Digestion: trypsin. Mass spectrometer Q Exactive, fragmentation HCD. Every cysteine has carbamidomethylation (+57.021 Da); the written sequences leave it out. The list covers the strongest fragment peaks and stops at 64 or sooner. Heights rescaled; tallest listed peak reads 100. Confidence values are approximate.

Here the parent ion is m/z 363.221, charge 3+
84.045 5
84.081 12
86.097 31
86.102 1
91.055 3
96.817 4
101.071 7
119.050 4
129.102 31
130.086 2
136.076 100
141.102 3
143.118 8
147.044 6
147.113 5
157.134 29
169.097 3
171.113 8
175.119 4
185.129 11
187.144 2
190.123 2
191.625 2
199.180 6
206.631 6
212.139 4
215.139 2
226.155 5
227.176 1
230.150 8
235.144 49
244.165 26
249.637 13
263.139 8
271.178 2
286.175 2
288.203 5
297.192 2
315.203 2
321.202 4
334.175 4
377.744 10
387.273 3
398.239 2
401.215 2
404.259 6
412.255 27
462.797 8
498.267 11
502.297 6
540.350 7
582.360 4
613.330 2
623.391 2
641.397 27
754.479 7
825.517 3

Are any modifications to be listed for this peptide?
No, there is none to report.

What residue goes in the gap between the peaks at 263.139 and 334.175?
Difference 71.036, in line with alanine (A) (residue mass 71.037).

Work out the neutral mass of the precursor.
1086.641 Da, found by subtracting 1.00728 from the m/z and multiplying the difference by 3.

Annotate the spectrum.
  147.113 y1
  244.165 y2
  315.203 y3
  412.255 y4
  206.631 y4 2+
  540.350 y5
  641.397 y6
  321.202 y6 2+
  754.479 y7
  377.744 y7 2+
  825.517 y8
  462.797 y9 2+
  263.139 b2
  334.175 b3
  129.102 y1-H2O
  130.086 y1-NH3
  226.155 y2-H2O
  297.192 y3-H2O
  623.391 y6-H2O
  404.259 y8-H2O 2+
  235.144 a2
  141.102 internal-PA-CO
  143.118 internal-VA-CO
  157.134 internal-AL-CO
  169.097 internal-PA
  171.113 internal-VA
  185.129 internal-AL
  187.144 internal-LT-CO
  212.139 internal-TK-H2O
  215.139 internal-LT
  230.150 internal-TK
  286.175 internal-ALT
  398.239 internal-TKPA
  84.081 immonium K-NH3
  86.097 immonium L/I
  136.076 immonium Y

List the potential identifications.
  YVALTKPAPK 99%

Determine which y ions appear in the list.
y1, y2, y3, y4, y5, y6, y7, y8 and y9.